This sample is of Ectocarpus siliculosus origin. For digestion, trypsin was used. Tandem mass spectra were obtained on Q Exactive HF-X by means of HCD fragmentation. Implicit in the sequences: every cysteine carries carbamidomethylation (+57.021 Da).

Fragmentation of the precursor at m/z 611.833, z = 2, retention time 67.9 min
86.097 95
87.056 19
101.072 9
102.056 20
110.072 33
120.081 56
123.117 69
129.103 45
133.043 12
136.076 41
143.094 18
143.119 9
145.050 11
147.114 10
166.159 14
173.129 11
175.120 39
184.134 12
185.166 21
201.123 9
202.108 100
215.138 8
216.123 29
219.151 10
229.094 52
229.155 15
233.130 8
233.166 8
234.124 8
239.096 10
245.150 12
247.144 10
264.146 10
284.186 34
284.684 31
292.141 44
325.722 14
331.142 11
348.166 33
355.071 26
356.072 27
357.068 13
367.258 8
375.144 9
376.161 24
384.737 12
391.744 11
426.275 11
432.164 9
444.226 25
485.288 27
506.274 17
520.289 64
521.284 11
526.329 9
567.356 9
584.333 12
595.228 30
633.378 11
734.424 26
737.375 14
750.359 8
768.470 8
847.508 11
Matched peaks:
86.097 L/I immonium
520.289 y5
120.081 F immonium
229.094 b3
292.141 PGH internal
348.166 a4
110.072 H immonium
734.424 y7
376.161 b4
87.056 a2
229.155 y2
633.378 y6
847.508 y8
Sequences that fit:
  GGNFITLPGHPL (prob. 99%)
Modifications: none | Intensity explained: 34% | Backbone bonds with an ion: 6 of 11 | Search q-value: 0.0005 | From protein: Monooxygenase, FAD-binding (Esi_0037_0080, D8LLN1) | Residues whose order the peaks leave open: G1-N3, P8-H10, P11-L12